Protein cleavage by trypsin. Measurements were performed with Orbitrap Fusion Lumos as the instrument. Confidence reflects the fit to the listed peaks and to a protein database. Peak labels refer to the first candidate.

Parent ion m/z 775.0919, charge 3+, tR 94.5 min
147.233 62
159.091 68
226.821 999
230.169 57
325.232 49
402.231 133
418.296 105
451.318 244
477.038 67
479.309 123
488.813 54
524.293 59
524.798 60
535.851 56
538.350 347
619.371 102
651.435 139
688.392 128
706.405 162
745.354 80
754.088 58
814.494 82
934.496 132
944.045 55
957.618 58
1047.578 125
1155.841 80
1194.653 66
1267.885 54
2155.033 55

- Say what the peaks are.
  immonium W (159.091), y1 (451.318), y2 (538.350), b4 (619.371), y3 (651.435), b5-18 (688.392), b5 (706.405), y4 (814.494), b7 (934.496), b8 (1047.578), b9 (1194.653)

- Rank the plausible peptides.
  (tmtpro)-GTGVSPMLFWEYLSK(tmtpro) - firm

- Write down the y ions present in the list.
  y1, y2, y3 and y4.

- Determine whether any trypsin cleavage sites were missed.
  Missed sites: 0.

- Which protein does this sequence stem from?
  Putative N-acetylneuraminic acid synthetase (neuB, Q6MMF1), residues 328 to 342.